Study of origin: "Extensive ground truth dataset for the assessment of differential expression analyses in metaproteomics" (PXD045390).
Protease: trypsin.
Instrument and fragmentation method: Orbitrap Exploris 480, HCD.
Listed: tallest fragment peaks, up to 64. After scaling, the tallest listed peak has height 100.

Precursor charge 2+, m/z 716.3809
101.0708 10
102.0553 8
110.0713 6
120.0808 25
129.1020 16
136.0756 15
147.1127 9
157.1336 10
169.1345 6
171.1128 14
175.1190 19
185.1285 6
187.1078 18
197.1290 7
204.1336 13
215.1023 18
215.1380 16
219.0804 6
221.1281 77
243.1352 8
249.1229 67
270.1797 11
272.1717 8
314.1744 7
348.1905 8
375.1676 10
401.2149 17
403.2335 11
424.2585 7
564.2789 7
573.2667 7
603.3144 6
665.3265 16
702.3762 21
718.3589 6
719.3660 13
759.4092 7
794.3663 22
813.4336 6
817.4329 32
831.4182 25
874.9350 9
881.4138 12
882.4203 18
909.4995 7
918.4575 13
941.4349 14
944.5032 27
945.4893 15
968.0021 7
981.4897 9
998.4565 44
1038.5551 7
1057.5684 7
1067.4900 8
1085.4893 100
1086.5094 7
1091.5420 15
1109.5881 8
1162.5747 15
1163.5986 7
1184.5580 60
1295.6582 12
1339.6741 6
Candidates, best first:
- IGVAM[+15.9949]IEGLEAQGK, probability 0.99
Chemical formula: C61H106N16O21S
Bonds covered: 9 of 13
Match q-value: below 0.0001
Order taken from the database: I1-G2, G8-E10, A11-Q12
Ion assignments: 147.1127 [y1]; 204.1336 [y2]; 403.2335 [y4]; 702.3762 [y7]; 831.4182 [y8]; 944.5032 [y9]; 1091.5420 [y10]; 1162.5747 [y11]; 171.1128 [b2]; 270.1797 [b3]; 129.1020 [y1-18]; 187.1078 [y2-17]; 101.0708 [immonium Q]; 102.0553 [immonium E]
Apparently also in the isolation window: TFVSGFETYPER, charge 2, m/z 716.84; its peaks: 175.1190 [y1]; 249.1229 [b2]; 348.1905 [b3]; 401.2149 [y3]; 564.2789 [y4]; 665.3265 [y5]; 794.3663 [y6]; 941.4349 [y7]; 998.4565 [y8]; 1085.4893 [y9]; 1184.5580 [y10]